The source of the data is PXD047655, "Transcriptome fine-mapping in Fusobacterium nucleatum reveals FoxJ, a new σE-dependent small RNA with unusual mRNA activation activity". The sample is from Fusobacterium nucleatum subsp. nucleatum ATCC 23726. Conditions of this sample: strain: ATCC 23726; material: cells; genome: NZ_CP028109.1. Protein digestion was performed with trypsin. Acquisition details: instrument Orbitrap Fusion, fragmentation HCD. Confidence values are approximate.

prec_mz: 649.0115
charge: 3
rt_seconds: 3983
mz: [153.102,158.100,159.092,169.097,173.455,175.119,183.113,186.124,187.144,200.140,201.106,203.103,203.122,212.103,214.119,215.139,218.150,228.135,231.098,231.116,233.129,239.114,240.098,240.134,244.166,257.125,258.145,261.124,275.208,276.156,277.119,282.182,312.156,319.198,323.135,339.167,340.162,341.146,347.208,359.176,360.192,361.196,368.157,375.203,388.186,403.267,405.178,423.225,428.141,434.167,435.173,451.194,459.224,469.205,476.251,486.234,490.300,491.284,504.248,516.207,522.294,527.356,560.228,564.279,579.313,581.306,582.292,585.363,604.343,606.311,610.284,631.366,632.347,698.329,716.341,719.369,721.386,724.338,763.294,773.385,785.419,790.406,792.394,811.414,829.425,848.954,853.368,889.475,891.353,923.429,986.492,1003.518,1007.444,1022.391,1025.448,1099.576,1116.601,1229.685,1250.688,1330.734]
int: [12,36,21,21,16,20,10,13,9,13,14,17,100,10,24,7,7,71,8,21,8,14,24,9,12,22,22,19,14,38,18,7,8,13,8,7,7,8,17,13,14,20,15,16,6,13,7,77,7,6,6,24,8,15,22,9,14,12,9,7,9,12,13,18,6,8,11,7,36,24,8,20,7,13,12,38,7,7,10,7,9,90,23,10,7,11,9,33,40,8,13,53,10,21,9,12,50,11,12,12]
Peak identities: 203.122: a2+, 231.116: b2+, 275.208: y2+, 359.176: b3+, 360.192: y7++, 403.267: y4+, 486.234: int(QQQT), 490.300: y5+, 604.343: y6+, 698.329: b6-H2O+, 716.341: b6+, 719.369: y7+, 721.386: y14-NH3++, 773.385: y8-NH3+, 785.419: y15-NH3++, 790.406: y8+, 811.414: b7-H2O+, 829.425: b7+, 848.954: y16-H2O++, 889.475: y9+, 986.492: y10-NH3+, 1003.518: y10+, 1099.576: y11-NH3+, 1116.601: y11+, 1229.685: y12+, 1330.734: y13+
Best candidate: MVQQQTILNVADNSGAKK
Probability correct: 99%
Also possible: n/a
Mods: none
Molecular formula: C81H141N25O28S
Monoisotopic mass: 1944.0099 Da
Precursor error: +1.4 ppm
Share of listed intensity explained: 35%
Backbone bonds with an ion: 13 of 17
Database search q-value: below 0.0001
Protein's organism: Fusobacterium nucleatum
Measured neutral mass: 1944.013 Da
Further peaks fit a co-eluting peptide: TEELHQDTAMWDTATAK, charge 3, m/z 649.96; its peaks: 218.150: y2+, 231.098: b2+, 319.198: y3+, 491.284: y5+, 606.311: y6+, 610.284: b5+, 792.394: y7+, 853.368: b7+, 923.429: y8+, 1025.448: b9+